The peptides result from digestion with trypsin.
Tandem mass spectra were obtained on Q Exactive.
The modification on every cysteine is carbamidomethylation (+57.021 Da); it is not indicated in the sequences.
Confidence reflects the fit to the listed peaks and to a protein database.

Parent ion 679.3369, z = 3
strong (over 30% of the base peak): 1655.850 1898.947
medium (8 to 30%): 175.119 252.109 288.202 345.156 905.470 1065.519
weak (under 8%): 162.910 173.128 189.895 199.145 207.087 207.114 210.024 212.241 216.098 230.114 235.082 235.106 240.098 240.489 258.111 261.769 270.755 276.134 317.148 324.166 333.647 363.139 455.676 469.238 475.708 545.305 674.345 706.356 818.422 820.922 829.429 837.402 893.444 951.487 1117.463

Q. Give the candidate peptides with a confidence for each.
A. HNEPSRLHDLYEQEIR
Estimated probability: 0.99
Not ruled out: none found

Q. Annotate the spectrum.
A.
1898.947  y15
1655.850  y13
288.202  y2
1065.519  y8
175.119  y1
252.109  b2
363.139  b3-H2O
235.082  b2-NH3
837.402  y6
674.345  y5
545.305  y4

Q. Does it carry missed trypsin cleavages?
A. No cut occurred after R6, so the count is 1.

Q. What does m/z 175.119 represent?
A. m/z 175.119 is y1: the last residue (R), charge 1+.

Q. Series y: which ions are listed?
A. y1, y2, y4, y5, y6, y8, y13 and y15.

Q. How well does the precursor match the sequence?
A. Referenced to the computed m/z of 679.3363, the error is +0.8 ppm.